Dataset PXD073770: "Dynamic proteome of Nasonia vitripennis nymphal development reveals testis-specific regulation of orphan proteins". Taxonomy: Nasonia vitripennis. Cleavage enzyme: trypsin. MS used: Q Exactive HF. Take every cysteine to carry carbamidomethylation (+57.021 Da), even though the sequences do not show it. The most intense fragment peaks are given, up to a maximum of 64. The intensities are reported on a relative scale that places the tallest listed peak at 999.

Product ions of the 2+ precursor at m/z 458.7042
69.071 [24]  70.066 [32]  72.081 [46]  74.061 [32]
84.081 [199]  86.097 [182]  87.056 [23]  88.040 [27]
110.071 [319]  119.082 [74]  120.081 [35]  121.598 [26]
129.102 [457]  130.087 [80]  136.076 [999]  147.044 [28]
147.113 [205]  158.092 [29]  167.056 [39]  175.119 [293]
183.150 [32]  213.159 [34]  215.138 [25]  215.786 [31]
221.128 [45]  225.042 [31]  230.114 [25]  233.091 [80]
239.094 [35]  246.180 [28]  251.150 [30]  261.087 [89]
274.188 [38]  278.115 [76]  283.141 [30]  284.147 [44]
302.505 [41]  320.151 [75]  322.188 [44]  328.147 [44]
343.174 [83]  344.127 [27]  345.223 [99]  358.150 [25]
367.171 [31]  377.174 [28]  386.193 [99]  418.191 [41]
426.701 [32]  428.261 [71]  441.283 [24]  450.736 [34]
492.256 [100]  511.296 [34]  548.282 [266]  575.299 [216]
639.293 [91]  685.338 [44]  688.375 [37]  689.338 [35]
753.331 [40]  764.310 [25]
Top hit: YNM(ox)M(ox)AVR
Assignment confidence: 0.99
Elemental formula: C37H61N11O12S2; Calculated mass: 915.3943 Da; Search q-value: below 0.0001; Protein match: T-complex protein 1 subunit theta (100116313, A0A7M7J578); Species: Nasonia vitripennis; Precursor neutral mass: 915.394 Da
Peak identities: 136.076 is imm. Y, 175.119 is y1, 575.299 is y5-CH4SO, 492.256 is y4, 345.223 is y3, 639.293 is y5, 261.087 is b2-NH3, 278.115 is b2, 320.151 is y5²⁺, 428.261 is y4-CH4SO, 72.081 is imm. V, 753.331 is y6, 274.188 is y2, 689.338 is y6-CH4SO, 158.092 is y1-NH3, 377.174 is y6²⁺, 87.056 is imm. N